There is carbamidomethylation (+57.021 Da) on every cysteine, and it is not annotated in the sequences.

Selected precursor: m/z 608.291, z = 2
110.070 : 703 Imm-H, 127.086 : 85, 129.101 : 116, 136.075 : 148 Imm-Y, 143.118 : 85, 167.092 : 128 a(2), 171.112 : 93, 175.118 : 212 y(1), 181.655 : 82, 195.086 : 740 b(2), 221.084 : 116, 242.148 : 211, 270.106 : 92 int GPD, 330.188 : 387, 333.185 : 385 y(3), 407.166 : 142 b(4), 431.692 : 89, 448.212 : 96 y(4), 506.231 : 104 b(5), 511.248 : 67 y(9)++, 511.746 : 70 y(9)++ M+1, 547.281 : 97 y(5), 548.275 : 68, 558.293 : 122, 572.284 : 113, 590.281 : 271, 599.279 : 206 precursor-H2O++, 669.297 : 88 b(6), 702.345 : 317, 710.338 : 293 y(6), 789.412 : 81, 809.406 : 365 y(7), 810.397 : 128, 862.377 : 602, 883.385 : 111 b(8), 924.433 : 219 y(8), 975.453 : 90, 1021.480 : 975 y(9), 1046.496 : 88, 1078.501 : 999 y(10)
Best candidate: HGPDVYVDSAR [0.99]
Modifications: none
Explained intensity: 66%
Bond coverage: 9 of 10
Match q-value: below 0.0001
Protein match: Biotin-dependent 3-methylcrotonyl-coenzyme A carboxylase alpha1 subunit (accA2, P71538)
Location: 556-566
Observed mass: 1214.567 Da
Residues whose order the peaks leave open: S9-A10

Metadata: Sampled organism(s): Mycobacterium tuberculosis H37Rv. Digestion: trypsin. The mass spectrometer was Orbitrap Eclipse.